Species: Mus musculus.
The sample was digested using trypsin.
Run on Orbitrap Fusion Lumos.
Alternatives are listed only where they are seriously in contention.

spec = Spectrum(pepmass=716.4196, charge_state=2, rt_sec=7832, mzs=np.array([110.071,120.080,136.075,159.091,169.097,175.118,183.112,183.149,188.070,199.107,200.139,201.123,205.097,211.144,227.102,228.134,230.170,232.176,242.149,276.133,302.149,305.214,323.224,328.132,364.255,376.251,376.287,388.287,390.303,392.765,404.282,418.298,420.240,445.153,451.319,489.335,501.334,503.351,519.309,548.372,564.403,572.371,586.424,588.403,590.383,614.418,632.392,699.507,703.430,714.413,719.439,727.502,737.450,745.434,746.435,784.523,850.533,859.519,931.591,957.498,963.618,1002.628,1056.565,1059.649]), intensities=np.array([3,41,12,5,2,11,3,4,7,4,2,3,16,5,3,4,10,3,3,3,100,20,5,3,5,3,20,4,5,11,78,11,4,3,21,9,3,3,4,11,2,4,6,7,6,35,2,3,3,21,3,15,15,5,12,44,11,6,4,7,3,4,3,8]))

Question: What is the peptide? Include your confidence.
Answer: (+304.21)-VPLIGFAGAPW [high]

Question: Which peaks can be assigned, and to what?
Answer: 302.149 y2+, 404.282 b1+, 784.523 b5+, 120.080 imm. F, 614.418 b3+, 376.287 a1+, 305.214 tag ion, 205.097 y1+, 727.502 b4+, 1059.649 b8+, 586.424 a3+, 159.091 imm. W, 211.144 internal PL, 931.591 b6+, 1002.628 b7+, 183.149 internal PL-CO, 501.334 b2+, 699.507 a4+, 276.133 internal GFA, 169.097 internal AP

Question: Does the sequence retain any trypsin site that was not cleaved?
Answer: No.

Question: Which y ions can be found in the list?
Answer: y1 and y2.

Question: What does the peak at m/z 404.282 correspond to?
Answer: m/z 404.282 = b1+; the first residue (V), charge 1+.